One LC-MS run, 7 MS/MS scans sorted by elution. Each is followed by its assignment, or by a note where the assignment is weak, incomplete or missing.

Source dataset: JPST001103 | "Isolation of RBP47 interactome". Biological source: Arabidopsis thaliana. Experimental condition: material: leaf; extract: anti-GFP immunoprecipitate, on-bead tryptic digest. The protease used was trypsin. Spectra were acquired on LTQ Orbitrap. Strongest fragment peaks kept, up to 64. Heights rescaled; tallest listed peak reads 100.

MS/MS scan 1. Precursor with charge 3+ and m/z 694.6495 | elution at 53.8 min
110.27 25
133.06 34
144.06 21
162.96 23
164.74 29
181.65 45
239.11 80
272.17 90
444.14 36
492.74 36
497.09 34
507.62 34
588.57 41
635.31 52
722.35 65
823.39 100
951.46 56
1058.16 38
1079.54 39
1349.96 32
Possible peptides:
1) HTPGTFTNQM[Oxidation]QTSFSEPR - probable
Annotated peaks:
239.11 → b2
272.17 → y2
635.31 → y5
722.35 → y6
823.39 → y7
951.46 → y8

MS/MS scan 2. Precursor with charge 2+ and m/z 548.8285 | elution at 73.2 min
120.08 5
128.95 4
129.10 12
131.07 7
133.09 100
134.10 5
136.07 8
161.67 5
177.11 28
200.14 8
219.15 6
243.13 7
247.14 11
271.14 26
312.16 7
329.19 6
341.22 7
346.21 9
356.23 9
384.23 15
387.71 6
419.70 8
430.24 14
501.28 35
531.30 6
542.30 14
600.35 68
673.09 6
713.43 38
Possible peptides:
1) GVNLLVATPGR - secure
Annotated peaks:
129.10 → a2
271.14 → b3
312.16 → y3-NH3
329.19 → y3
341.22 → NLL internal
356.23 → a4
384.23 → b4
430.24 → y4
501.28 → y5
600.35 → y6
713.43 → y7

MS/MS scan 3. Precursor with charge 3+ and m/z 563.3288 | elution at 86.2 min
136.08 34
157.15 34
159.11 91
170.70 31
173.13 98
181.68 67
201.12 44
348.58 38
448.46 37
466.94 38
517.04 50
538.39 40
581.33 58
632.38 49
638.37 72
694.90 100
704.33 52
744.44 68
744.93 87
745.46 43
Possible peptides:
1) SLVNLGGSKSISISVAR - probable
Annotated peaks:
173.13 → a2
201.12 → b2
581.33 → y12++
632.38 → y6
694.90 → y14++
744.44 → y15++
745.46 → y7

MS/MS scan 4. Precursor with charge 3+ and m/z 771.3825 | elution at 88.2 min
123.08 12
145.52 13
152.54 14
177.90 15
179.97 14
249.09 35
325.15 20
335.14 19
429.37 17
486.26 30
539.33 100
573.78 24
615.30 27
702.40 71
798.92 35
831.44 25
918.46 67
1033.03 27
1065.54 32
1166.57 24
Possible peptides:
1) M[Oxidation]TPTKPM[Oxidation]VVETFSEYPPLGR - probable
Annotated peaks:
249.09 → b2
539.33 → y5
573.78 → b10++
615.30 → b11-H2O++
702.40 → y6
831.44 → y7
918.46 → b8
1065.54 → y9
1166.57 → y10

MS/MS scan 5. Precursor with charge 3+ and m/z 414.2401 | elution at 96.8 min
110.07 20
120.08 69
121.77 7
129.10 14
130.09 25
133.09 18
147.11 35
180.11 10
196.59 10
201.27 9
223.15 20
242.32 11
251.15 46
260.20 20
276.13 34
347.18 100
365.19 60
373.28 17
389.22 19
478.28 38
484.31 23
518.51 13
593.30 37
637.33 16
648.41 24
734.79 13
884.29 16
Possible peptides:
1) HLNLDFQLIK - secure
Annotated peaks:
110.07 → imm. H
120.08 → imm. F
129.10 → y1-H2O
130.09 → y1-NH3
147.11 → y1
223.15 → a2
251.15 → b2
260.20 → y2
276.13 → FQ internal
347.18 → b3-H2O
365.19 → b3
373.28 → y3
389.22 → FQL internal
478.28 → b4
484.31 → y4-NH3
593.30 → b5
648.41 → y5

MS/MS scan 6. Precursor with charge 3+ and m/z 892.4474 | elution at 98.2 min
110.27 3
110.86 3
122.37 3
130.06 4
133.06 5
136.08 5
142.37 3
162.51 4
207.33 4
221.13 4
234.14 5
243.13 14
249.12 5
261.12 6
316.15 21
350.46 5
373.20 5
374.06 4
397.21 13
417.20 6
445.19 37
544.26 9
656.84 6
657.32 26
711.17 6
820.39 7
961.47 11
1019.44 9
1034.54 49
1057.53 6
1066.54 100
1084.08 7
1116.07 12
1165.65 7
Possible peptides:
1) SDLEVPIAIRPTSETVM[Oxidation]YPYYSK - probable
Annotated peaks:
136.08 → imm. Y
234.14 → y2
243.13 → LE internal
261.12 → YP internal
316.15 → b3
397.21 → y3
417.20 → a4
445.19 → b4
544.26 → b5
657.32 → y5
820.39 → y6
961.47 → y16++
1034.54 → y18-CH4SO++
1057.53 → y18-H2O++
1066.54 → y18++
1084.08 → y19-CH4SO++
1116.07 → y19++

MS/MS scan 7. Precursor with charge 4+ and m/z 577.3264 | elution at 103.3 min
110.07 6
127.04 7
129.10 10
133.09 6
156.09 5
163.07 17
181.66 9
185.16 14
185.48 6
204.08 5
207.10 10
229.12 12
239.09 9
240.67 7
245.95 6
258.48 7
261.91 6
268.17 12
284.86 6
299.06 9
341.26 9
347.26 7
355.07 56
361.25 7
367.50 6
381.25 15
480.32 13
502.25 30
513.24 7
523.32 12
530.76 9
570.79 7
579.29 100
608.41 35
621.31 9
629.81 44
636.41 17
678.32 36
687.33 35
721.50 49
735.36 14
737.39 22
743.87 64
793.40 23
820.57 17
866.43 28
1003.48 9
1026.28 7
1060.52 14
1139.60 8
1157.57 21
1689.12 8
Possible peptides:
1) LKVPGLLVIDTPGHESFTNLR - favoured
2) LKVPGILVIDTPGHESFTNLR - outside chance
I/L variants: identical fragment masses.
Annotated peaks for the leading candidate:
110.07 → imm. H
229.12 → ID internal
268.17 → PGL internal
341.26 → b3
361.25 → b7++
381.25 → PGLL internal
480.32 → PGLLV internal
502.25 → y8++
530.76 → y9++
579.29 → y10++
608.41 → b6
629.81 → y11++
678.32 → y12-H2O++
687.33 → y12++
721.50 → b7
735.36 → y13-NH3++
737.39 → y6
743.87 → y13++
793.40 → y14++
820.57 → b8
866.43 → y7
1060.52 → y9
1157.57 → y10